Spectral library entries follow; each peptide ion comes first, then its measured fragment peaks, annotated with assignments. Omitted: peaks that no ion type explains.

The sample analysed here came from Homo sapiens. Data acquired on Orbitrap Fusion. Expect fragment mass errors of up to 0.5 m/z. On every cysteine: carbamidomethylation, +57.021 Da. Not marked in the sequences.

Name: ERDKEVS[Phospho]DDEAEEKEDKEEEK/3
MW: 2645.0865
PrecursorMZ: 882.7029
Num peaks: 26
276.15 56 y2
401.15 24 b3
529.20 28 b4
593.30 36 b10-H3PO4(2+)
628.85 40 b11-H3PO4(2+)
662.24 37 y5
682.36 40 y11(2+)
693.40 34 b12-H3PO4(2+)
746.88 66 y12(2+)
777.32 28 y6
804.43 43 y13(2+)
822.07 26 b14-H3PO4(2+)
850.15 999 parent-H3PO4(3+)
941.34 39 b8-H3PO4
1007.87 23 b17-H3PO4(2+)
1034.44 48 y8
1056.43 40 b9-H3PO4
1057.40 20 b9-H3PO4 iso1
1072.65 33 b18-H3PO4(2+)
1074.52 31 y18-H3PO4(2+)
1137.14 90 b19-H3PO4(2+)
1163.42 31 y9
1164.47 21 y9 iso1
1185.44 24 b10-H3PO4
1201.65 53 b20-H3PO4(2+)
1292.48 23 y10
Conf.: 0.99

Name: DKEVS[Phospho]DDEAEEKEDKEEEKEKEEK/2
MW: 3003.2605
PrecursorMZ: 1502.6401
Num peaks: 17
533.32 11 y4
656.27 13 b6-H3PO4
771.24 11 b7-H3PO4
900.32 11 b8-H3PO4
1251.59 24 b21-H3PO4(2+)
1268.03 22 y21-H3PO4(2+)
1305.54 35 y10
1306.73 16 y10 iso1
1316.30 50 b22-H3PO4(2+)
1332.12 47 y22-H3PO4(2+)
1380.73 20 b23-H3PO4(2+)
1396.31 47 y23-H3PO4(2+)
1436.26 49 y23-H2O(2+)
1444.86 198 y23(2+)
1453.84 999 parent-H3PO4(2+)
1486.71 11 b13-H3PO4
1601.47 24 b14-H3PO4
Conf.: 0.99